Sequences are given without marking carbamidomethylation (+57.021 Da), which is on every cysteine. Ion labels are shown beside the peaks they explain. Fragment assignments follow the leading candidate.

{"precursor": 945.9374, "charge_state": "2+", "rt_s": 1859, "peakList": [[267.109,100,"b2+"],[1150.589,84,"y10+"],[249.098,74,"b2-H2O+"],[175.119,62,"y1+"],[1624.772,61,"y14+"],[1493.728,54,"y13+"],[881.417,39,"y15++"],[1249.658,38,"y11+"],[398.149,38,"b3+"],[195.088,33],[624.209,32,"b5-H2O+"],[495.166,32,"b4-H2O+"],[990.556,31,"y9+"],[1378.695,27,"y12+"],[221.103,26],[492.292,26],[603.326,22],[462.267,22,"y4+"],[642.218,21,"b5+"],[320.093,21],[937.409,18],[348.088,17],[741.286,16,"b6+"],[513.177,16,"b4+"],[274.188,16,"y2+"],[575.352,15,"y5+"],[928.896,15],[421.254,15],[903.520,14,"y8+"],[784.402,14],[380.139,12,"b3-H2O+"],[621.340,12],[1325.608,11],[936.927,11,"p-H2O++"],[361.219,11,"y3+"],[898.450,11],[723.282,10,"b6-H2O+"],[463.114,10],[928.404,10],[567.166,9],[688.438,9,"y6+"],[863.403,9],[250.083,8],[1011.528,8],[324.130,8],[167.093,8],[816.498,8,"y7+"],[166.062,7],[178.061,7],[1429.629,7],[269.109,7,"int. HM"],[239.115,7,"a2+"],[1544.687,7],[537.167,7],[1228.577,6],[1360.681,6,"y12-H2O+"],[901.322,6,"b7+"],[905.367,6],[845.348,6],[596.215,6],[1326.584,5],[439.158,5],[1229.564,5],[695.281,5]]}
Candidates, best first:
#1 EHMDEVCSSQLLTSVR [high]
PTMs: only the fixed ones | Molecular formula: C76H127N23O29S2 | Monoisotopic mass: 1889.8611 Da | Mass error: -0.5 ppm | Species: Homo sapiens | Residues the ladder does not order: none

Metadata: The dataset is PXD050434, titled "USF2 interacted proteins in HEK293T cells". The sample was taken from Homo sapiens. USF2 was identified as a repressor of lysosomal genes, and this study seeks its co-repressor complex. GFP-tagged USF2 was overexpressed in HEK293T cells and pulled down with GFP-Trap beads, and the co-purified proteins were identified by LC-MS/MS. The sample: strain: HEK293T; material: cells; genotype: overexpression of GFP-USF2; treatment: GFP-Trap pull-down (bait GFP-USF2); extract: GFP-Trap eluate. The digesting enzyme was trypsin. Data were collected with HCD fragmentation on Orbitrap Exploris 240.